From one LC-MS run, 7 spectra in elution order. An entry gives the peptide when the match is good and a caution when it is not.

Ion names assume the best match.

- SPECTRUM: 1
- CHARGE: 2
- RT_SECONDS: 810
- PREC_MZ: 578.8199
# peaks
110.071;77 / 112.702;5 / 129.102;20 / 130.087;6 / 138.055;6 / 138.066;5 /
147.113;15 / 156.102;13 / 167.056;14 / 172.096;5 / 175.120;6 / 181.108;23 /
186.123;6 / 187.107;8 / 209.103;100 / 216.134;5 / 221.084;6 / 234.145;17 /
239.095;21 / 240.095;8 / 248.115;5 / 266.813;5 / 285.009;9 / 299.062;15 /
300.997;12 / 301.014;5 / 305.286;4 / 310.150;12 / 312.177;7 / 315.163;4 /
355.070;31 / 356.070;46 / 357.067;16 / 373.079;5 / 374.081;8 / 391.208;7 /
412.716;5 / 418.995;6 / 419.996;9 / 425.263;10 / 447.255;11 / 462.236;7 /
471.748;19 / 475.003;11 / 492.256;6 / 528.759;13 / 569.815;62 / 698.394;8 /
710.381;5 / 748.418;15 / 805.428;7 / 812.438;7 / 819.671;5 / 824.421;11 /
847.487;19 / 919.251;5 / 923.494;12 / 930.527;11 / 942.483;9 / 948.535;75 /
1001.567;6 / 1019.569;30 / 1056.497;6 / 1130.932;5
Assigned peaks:
110.07 → H immonium
129.10 → y(1)-H2O
130.09 → y(1)-NH3
147.11 → y(1)
181.11 → a(2)
187.11 → internal VS
209.10 → b(2)
216.13 → y(2)-H2O
234.15 → y(2)
310.15 → b(3)
391.21 → b(4)-H2O
412.72 → b(8)^2+
447.26 → y(5)
492.26 → b(5)-H2O
569.82 → p-H2O^2+
710.38 → b(6)
748.42 → y(7)
824.42 → b(8)
847.49 → y(8)
923.49 → b(9)
930.53 → y(9)-H2O
948.54 → y(9)
1001.57 → y(10)-H2O
1019.57 → y(10)
Best hit: HATVTK(+72.02)GGVSK [very likely]
Error: +0.4 ppm
From protein: Malate dehydrogenase, cytoplasmic (LOC113214741, A0A6J1TGN1)
Residues: 272-282
Precursor neutral mass: 1155.625 Da

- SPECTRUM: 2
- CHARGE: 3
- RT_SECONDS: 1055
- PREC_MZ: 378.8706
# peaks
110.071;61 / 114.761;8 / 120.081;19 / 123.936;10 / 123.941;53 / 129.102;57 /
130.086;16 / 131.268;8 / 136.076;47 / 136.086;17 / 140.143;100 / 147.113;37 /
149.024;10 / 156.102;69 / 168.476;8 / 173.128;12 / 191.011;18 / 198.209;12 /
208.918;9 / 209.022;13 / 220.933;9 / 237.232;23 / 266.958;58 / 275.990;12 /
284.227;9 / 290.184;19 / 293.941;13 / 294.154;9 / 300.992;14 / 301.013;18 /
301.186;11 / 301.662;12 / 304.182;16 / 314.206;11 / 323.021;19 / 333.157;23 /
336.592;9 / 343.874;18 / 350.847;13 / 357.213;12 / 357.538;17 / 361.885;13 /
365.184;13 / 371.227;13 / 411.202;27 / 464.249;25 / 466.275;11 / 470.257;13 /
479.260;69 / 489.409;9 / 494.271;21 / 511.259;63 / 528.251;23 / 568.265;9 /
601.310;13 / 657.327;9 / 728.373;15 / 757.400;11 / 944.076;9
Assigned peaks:
110.07 → H immonium
129.10 → y(1)-H2O
130.09 → y(1)-NH3
136.08 → Y immonium
147.11 → y(1)
294.15 → y(2)
301.19 → y(3)-CH4SO
304.18 → b(5)^2+
314.21 → b(2)
333.16 → y(5)^2+
357.21 → internal K(+72.02)GV
357.54 → p-CH4SO^3+
365.18 → y(3)
371.23 → b(3)
411.20 → y(7)^2+
464.25 → y(4)-CH4SO
479.26 → y(8)-CH4SO^2+
494.27 → internal K(+72.02)GVH
511.26 → y(8)^2+
528.25 → y(4)
601.31 → y(5)-CH4SO
757.40 → y(7)-CH4SO
Best hit: IK(+72.02)GVHYAM(+15.99)K [very likely]
Error: -0.3 ppm
From protein: Electron transfer flavoprotein-ubiquinone oxidoreductase (LOC113214584, A0A9C6X7V3)
Residues: 395-403
Precursor neutral mass: 1133.590 Da

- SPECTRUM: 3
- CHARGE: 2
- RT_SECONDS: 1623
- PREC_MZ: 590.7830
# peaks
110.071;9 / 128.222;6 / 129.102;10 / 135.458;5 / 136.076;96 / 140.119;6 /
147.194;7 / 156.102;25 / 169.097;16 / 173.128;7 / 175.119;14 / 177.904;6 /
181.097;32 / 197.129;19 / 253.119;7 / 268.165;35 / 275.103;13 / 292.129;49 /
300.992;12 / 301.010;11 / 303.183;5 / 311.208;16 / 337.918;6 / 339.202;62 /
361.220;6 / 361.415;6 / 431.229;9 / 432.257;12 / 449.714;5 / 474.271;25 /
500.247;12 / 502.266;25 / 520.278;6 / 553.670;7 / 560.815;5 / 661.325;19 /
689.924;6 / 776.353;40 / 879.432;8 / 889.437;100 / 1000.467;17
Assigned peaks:
136.08 → Y immonium
175.12 → y(1)
275.10 → b(2)-NH3
292.13 → b(2)
361.22 → y(3)
432.26 → y(4)
500.25 → y(9)-H2O^2+
661.33 → y(6)
776.35 → y(7)
889.44 → y(8)
1000.47 → y(9)-NH3
Best hit: YQLDNDASVR [near certain]
Error: -0.5 ppm
From protein: Voltage-dependent anion-selective channel (LOC113202320, A0A6J1RZA3)
Residues: 224-233
Precursor neutral mass: 1179.551 Da

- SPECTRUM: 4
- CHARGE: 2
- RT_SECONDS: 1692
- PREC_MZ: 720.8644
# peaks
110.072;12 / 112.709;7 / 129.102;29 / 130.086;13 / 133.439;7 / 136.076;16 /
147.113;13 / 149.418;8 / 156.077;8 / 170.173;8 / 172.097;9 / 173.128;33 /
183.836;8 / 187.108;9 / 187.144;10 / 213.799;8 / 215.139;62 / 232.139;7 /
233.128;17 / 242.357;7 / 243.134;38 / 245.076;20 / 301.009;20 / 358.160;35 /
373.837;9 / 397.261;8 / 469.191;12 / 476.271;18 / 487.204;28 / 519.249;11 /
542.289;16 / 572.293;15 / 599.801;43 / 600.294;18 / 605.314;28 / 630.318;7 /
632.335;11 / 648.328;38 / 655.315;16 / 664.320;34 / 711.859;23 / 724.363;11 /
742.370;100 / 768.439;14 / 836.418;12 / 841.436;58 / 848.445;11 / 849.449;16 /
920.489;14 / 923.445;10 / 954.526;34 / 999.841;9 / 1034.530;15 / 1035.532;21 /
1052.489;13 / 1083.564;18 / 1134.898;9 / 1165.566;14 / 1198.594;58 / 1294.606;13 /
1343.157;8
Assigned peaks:
110.07 → H immonium
129.10 → y(1)-H2O
130.09 → y(1)-NH3
147.11 → y(1)
215.14 → a(2)
243.13 → b(2)
245.08 → internal ED
358.16 → b(3)
469.19 → b(4)-H2O
476.27 → y(3)
487.20 → b(4)
542.29 → y(8)^2+
572.29 → a(5)
599.80 → y(9)^2+
600.29 → b(5)
605.31 → y(4)
655.32 → y(10)-H2O^2+
664.32 → y(10)^2+
711.86 → p-H2O^2+
724.36 → y(5)-H2O
742.37 → y(5)
836.42 → b(7)
841.44 → y(6)
954.53 → y(7)
1083.56 → y(8)
1165.57 → b(9)
1198.59 → y(9)
1294.61 → b(10)
Best hit: LEDELVHEK(+72.02)EK [very likely]
Error: -0.1 ppm
Precursor neutral mass: 1439.714 Da

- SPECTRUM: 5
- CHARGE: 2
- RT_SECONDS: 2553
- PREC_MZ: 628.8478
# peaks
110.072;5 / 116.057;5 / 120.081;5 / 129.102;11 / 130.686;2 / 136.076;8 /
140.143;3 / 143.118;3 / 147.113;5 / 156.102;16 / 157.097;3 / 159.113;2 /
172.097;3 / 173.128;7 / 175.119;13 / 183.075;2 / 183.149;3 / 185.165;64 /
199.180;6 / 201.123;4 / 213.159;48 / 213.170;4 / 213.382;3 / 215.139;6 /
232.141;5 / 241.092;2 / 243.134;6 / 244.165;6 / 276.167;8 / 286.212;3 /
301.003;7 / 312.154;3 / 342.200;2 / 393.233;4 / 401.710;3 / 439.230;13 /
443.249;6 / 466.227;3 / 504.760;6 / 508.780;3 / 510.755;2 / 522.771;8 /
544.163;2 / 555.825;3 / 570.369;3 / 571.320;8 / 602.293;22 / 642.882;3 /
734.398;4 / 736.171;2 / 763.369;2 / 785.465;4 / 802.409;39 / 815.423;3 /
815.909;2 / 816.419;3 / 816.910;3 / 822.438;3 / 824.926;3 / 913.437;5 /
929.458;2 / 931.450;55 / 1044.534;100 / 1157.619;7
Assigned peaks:
136.08 → Y immonium
175.12 → y(1)
185.17 → a(2)
213.16 → b(2)
215.14 → internal IE-CO
243.13 → internal IE
276.17 → y(2)
401.71 → y(5)^2+
439.23 → y(3)
443.25 → internal IEK(+72.02)
466.23 → y(6)^2+
522.77 → y(7)^2+
602.29 → y(4)
802.41 → y(5)
913.44 → y(6)-H2O
931.45 → y(6)
1044.53 → y(7)
1157.62 → y(8)
Best hit: VIIEK(+72.02)YYTR [very likely]
Error: -0.2 ppm
Precursor neutral mass: 1255.681 Da

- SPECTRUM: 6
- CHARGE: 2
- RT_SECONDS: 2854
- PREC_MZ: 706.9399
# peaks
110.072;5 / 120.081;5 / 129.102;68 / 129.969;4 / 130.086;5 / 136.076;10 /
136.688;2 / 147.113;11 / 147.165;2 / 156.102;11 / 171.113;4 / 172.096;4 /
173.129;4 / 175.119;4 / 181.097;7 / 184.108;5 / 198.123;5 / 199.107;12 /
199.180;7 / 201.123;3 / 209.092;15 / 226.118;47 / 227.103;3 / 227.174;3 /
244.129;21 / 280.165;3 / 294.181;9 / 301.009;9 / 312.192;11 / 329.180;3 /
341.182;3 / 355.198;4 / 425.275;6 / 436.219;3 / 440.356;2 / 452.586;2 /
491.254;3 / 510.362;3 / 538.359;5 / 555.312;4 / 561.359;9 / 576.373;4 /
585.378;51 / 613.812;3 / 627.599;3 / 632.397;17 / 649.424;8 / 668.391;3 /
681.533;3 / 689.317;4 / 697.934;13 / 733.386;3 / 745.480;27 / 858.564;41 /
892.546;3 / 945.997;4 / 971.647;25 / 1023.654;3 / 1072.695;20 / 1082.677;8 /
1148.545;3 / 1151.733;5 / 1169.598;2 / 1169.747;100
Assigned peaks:
129.10 → y(1)-H2O
130.09 → y(1)-NH3
147.11 → y(1)
171.11 → internal PT-CO
181.10 → internal PT-H2O
199.11 → internal PT
199.18 → internal IL-CO
226.12 → b(2)-H2O
227.10 → b(2)-NH3
227.17 → internal IL
244.13 → b(2)
294.18 → internal PTI-H2O
312.19 → internal PTI
341.18 → b(3)
425.28 → internal PTIL
538.36 → internal PTILL
555.31 → b(5)
561.36 → y(4)
576.37 → y(10)-H2O^2+
585.38 → y(10)^2+
632.40 → y(5)
649.42 → y(11)^2+
668.39 → b(6)
697.93 → p-H2O^2+
745.48 → y(6)
858.56 → y(7)
971.65 → y(8)
1072.70 → y(9)
1151.73 → y(10)-H2O
1169.75 → y(10)
Best hit: DKPTILLAK(+72.02)TLK [likely]
Precursor neutral mass: 1411.865 Da

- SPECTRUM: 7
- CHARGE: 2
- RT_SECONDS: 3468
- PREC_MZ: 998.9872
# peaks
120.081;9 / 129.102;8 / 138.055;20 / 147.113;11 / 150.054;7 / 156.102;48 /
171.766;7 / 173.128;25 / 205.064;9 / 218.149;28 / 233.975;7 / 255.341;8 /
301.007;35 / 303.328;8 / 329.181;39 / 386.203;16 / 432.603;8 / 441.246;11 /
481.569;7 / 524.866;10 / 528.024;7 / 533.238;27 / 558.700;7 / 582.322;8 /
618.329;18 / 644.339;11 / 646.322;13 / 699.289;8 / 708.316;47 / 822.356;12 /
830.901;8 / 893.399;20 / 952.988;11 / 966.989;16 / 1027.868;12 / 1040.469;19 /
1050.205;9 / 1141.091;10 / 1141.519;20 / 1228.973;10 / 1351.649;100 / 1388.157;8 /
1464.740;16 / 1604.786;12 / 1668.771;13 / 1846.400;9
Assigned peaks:
120.08 → F immonium
129.10 → y(1)-H2O
147.11 → y(1)
173.13 → a(1)
205.06 → internal GM(+15.99)
329.18 → b(2)
386.20 → b(3)
533.24 → b(4)
582.32 → b(5)-CH4SO
618.33 → a(5)
644.34 → internal PLTFAN
646.32 → b(5)
708.32 → y(6)
822.36 → y(7)
893.40 → y(8)
966.99 → p-CH4SO^2+
1040.47 → y(9)
1141.52 → y(10)
1351.65 → y(12)
1464.74 → y(13)
1604.79 → y(15)-CH4SO
Best hit: K(+72.02)QGM(+15.99)LPLTFANPADYDK [very likely]
Error: -0.7 ppm
From protein: Aconitate hydratase, mitochondrial (LOC113212980, A0A6J1T3X7)
Residues: 706-722
Precursor neutral mass: 1995.960 Da

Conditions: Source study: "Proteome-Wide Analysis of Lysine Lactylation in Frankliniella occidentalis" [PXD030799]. The analysed material came from Frankliniella sp. BIOUG14947-G11. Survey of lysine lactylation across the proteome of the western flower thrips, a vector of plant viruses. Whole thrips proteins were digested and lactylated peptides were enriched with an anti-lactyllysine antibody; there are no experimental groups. Sample conditions: material: whole insect; extract: anti-lactyllysine immunoaffinity enrichment. enzyme=trypsin. Instrument: Q Exactive HF, HCD.